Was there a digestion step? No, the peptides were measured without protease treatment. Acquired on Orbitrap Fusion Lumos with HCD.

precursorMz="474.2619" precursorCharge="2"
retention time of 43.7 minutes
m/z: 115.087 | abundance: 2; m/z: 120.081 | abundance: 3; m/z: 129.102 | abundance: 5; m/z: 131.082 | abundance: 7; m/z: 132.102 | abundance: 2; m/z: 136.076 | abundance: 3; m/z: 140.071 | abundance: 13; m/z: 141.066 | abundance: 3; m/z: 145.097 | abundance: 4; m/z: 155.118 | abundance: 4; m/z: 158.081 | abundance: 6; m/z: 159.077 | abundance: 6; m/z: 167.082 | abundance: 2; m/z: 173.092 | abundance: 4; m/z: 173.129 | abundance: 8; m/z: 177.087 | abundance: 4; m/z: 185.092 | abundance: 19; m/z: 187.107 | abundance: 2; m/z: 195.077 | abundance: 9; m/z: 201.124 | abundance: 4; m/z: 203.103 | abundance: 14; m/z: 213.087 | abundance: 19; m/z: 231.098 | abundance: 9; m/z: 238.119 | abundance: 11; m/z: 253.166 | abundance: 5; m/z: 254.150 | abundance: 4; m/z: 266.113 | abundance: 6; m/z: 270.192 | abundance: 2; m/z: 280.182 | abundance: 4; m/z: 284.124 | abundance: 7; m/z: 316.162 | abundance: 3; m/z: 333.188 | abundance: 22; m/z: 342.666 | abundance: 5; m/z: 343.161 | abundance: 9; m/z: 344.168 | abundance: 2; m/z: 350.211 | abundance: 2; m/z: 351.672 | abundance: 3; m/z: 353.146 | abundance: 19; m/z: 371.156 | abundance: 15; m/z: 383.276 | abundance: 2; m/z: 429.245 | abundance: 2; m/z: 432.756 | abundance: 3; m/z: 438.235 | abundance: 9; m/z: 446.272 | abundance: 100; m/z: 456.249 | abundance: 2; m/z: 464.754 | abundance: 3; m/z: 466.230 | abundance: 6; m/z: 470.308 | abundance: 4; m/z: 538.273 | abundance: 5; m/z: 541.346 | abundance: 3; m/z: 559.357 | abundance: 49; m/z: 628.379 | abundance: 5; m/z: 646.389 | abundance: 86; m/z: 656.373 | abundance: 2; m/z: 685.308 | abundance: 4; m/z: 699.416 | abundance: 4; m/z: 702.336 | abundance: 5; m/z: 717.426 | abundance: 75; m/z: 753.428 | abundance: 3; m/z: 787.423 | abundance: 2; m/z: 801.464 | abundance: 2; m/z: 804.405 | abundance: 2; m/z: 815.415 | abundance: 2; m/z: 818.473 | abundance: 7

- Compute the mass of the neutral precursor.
  Multiplying (m/z − 1.00728) by 2 gives a neutral mass of 946.509 Da.

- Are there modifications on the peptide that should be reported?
  None to report.

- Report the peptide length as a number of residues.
  9 residues in total.

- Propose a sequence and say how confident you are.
  ETASILRSA
Reliability: 99%

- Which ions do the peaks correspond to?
  y4 (446.272), y6 (646.389), y7 (717.426), y5 (559.357), y3 (333.188), b2-H2O (213.087), b4-H2O (371.156), a2 (203.103), b2 (231.098), SI-CO internal (173.129), b3-H2O (284.124), y8 (818.473), y2-H2O (159.077), y6-H2O (628.379), TA-CO internal (145.097), y7-H2O (699.416), y2 (177.087), TA internal (173.092), y5++ (280.182), SILR internal (470.308), SI internal (201.124), y5-H2O (541.346), y3-NH3 (316.162), b7-H2O (753.428), LR internal (270.192), ILR internal (383.276), y7-H2O++ (350.211), y4-NH3 (429.245)

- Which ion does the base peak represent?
  m/z 446.272, ion y4, the last 4 residues (LRSA), charge 1+.

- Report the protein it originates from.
  DNA mismatch repair protein Msh2 (MSH2, P43246), residues 731 to 739.

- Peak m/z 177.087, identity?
  Identity of m/z 177.087: y2 - the last 2 residues (SA), charge 1+.

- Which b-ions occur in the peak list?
  b2.